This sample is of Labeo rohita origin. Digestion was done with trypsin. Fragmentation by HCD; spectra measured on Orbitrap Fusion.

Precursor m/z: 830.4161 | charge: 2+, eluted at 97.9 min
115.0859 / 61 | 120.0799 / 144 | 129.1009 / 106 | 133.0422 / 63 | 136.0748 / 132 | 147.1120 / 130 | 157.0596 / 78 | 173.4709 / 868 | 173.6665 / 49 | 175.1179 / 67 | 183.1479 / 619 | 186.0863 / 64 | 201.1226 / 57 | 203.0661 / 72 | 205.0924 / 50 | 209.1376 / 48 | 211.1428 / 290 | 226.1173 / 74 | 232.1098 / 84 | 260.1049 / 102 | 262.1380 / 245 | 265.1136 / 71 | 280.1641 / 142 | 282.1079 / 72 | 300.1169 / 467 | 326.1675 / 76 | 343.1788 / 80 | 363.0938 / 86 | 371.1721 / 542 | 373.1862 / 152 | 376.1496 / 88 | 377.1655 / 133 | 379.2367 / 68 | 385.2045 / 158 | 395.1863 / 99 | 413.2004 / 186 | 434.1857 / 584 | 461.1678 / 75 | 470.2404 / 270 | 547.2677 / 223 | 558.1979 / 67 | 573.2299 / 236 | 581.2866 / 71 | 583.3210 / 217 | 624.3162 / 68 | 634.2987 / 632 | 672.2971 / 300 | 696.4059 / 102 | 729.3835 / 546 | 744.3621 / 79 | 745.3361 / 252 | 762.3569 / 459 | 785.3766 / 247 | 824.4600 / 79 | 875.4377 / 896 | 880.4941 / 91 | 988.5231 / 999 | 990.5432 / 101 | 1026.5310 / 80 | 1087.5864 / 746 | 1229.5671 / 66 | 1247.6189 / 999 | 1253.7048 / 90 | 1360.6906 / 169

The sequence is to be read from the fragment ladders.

Given a precursor m/z of 830.4161 and a charge of 2+, the neutral mass equals 1658.818 Da.

Here is the y series, read from the C-terminus and starting from water plus a proton (19.018):
y1 147.1120: +128.0942 = K
y2 262.1380: +115.0260 = D
y3 377.1655: +115.0275 = D
y4 434.1857: +57.0202 = G
y5 547.2677: +113.0820 = L/I
y6 634.2987: +87.0310 = S
y7 762.3569: +128.0582 = Q
y8 875.4377: +113.0808 = L/I
y9 988.5231: +113.0854 = L/I
y10 1087.5864: +99.0633 = V
y11 1247.6189: +160.0325 = C(+57.02)
y12 1360.6906: +113.0717 = L/I
MH+ minus the last y ion: 299.13 = a stretch that the mass alone does not identify

Reading the b ions from the N-terminus, with a proton (1.007) as the start:
b2 203.0661: +202.0588 = perhaps A + M, or D + S (order unknown)
b3 300.1169: +97.0508 = P
b4 413.2004: +113.0835 = L/I
b5 573.2299: +160.0295 = C(+57.02)
b6 672.2971: +99.0672 = V
b7 785.3766: +113.0795 = L/I
b9 1026.5310: +241.1544 = perhaps L/I + Q (order unknown)

Combined: <gap 202.0588>PLC[+57.0215]VLLQSLGDDK. These steps give only the mass of each gap. L = Leu or Ile.

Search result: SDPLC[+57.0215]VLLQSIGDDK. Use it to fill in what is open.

SD accounts for the 202.0588 gap (calc. 202.059).
Peptide mass: 1658.819 Da (calculated).

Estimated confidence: confident
Ions assigned:
129.1009 y(1)-18
133.0422 C(cam) immonium
147.1120 y(1)
183.1479 PL-28 internal
201.1226 SI internal
203.0661 b(2)
211.1428 PL internal
232.1098 C[+57.0215]V-28 internal
260.1049 C[+57.0215]V internal
262.1380 y(2)
282.1079 b(3)-18
300.1169 b(3)
326.1675 DPL internal
371.1721 PLC[+57.0215] internal
373.1862 LC[+57.0215]V internal
377.1655 y(3)
385.2045 a(4)
395.1863 b(4)-18
413.2004 b(4)
434.1857 y(4)
470.2404 PLC[+57.0215]V internal
547.2677 y(5)
573.2299 b(5)
583.3210 PLC[+57.0215]VL internal
624.3162 y(11)^2
634.2987 y(6)
672.2971 b(6)
696.4059 PLC[+57.0215]VLL internal
729.3835 y(13)^2
745.3361 y(7)-17
762.3569 y(7)
785.3766 b(7)
875.4377 y(8)
988.5231 y(9)
1026.5310 b(9)
1087.5864 y(10)
1247.6189 y(11)
1360.6906 y(12)